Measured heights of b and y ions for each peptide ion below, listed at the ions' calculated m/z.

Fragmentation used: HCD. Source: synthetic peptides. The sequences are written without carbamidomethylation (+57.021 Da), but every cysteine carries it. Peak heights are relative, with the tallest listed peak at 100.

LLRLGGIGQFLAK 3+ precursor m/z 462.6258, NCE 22
(147.113,5) "y1+"
(218.150,8) "y2+"
(227.175,5) "b2+"
(239.655,1) "y4++"
(303.684,2) "y5++"
(305.705,5) "b6++"
(331.234,6) "y3+"
(332.195,16) "y6++"
(362.247,10) "b7++"
(383.277,3) "b3+"
(388.737,6) "y7++"
(390.758,4) "b8++"
(417.248,1) "y8++"
(454.787,5) "b9++"
(478.302,30) "y4+"
(496.361,1) "b4+"
(528.322,4) "b10++"
(553.382,5) "b5+"
(580.351,42) "y11++"
(584.864,2) "b11++"
(606.361,13) "y5+"
(610.404,66) "b6+"
(620.382,2) "b12++"
(636.893,52) "y12++"
(663.382,100) "y6+"
(723.488,27) "b7+"
(776.466,2) "y7+"
(780.509,5) "b8+"
(833.488,1) "y8+"
(890.509,2) "y9+"
(908.568,3) "b9+"
(1055.636,2) "b10+"

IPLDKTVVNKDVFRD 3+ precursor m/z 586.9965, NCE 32
(134.045,14) "y1+"
(211.144,25) "b2+"
(290.146,6) "y2+"
(390.206,14) "y6++"
(437.214,14) "y3+"
(447.227,11) "y7++"
(496.762,6) "y8++"
(536.283,28) "y4+"
(546.296,3) "y9++"
(596.820,14) "y10++"
(612.353,3) "b11++"
(651.310,67) "y5+"
(660.867,28) "y11++"
(718.381,67) "y12++"
(767.466,3) "b7+"
(774.923,86) "y13++"
(779.405,19) "y6+"
(813.472,3) "b14++"
(823.449,100) "y14++"
(893.448,31) "y7+"
(992.516,19) "y8+"
(1091.584,11) "y9+"
(1192.632,8) "y10+"

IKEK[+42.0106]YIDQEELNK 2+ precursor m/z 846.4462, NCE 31
(147.113,25) "y1+"
(242.186,50) "b2+"
(261.156,80) "y2+"
(371.229,41) "b3+"
(374.240,42) "y3+"
(503.282,35) "y4+"
(541.334,29) "b4+"
(595.309,3) "b9++"
(632.325,23) "y5+"
(659.830,8) "b10++"
(704.398,41) "b5+"
(760.384,44) "y6+"
(789.904,100) "y12++"
(817.482,38) "b6+"
(875.411,84) "y7+"
(932.509,30) "b7+"
(988.495,74) "y8+"
(1060.567,11) "b8+"
(1151.558,98) "y9+"
(1189.610,19) "b9+"
(1318.652,37) "b10+"
(1321.663,47) "y10+"
(1431.737,12) "b11+"
(1450.706,81) "y11+"
(1545.780,9) "b12+"

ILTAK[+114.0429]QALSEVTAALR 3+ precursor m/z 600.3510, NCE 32
(175.119,9) "y1+"
(227.175,35) "b2+"
(266.166,3) "y5++"
(288.203,5) "y2+"
(315.700,2) "y6++"
(328.223,6) "b3+"
(359.240,15) "y3+"
(385.232,2) "b6++"
(420.751,2) "b7++"
(430.277,28) "y4+"
(480.280,2) "y9++"
(531.325,88) "y5+"
(630.393,53) "y6+"
(641.398,3) "b5+"
(700.896,22) "y12++"
(736.415,7) "y13++"
(759.436,34) "y7+"
(769.457,4) "b6+"
(786.939,27) "y14++"
(840.494,15) "b7+"
(843.481,8) "y15++"
(846.468,100) "y8+"
(953.578,4) "b8+"
(959.552,32) "y9+"
(1030.589,35) "y10+"
(1040.610,2) "b9+"
(1158.648,30) "y11+"
(1169.652,5) "b10+"

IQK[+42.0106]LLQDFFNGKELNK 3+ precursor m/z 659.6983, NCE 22
(147.113,1) "y1+"
(242.150,32) "b2+"
(344.703,1) "y6++"
(412.255,21) "b3+"
(475.259,2) "y8++"
(514.792,1) "b8++"
(525.340,7) "b4+"
(548.793,7) "y9++"
(606.306,2) "y10++"
(638.424,4) "b5+"
(670.336,13) "y11++"
(688.399,2) "y6+"
(726.878,25) "y12++"
(783.420,42) "y13++"
(802.442,5) "y7+"
(868.473,100) "y14++"
(881.509,7) "b7+"
(932.502,10) "y15++"
(949.510,4) "y8+"
(1096.579,1) "y9+"

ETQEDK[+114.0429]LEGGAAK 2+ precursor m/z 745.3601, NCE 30
(147.113,39) "y1+"
(218.150,44) "y2+"
(231.098,7) "b2+"
(289.187,13) "y3+"
(346.208,19) "y4+"
(359.156,11) "b3+"
(403.230,98) "y5+"
(488.199,5) "b4+"
(501.764,9) "y9++"
(532.273,100) "y6+"
(566.286,6) "y10++"
(603.226,4) "b5+"
(630.315,23) "y11++"
(645.357,90) "y7+"
(680.839,30) "y12++"
(845.364,8) "b6+"
(887.495,58) "y8+"
(958.448,7) "b7+"
(1002.521,87) "y9+"
(1087.490,5) "b8+"
(1131.564,79) "y10+"
(1259.623,18) "y11+"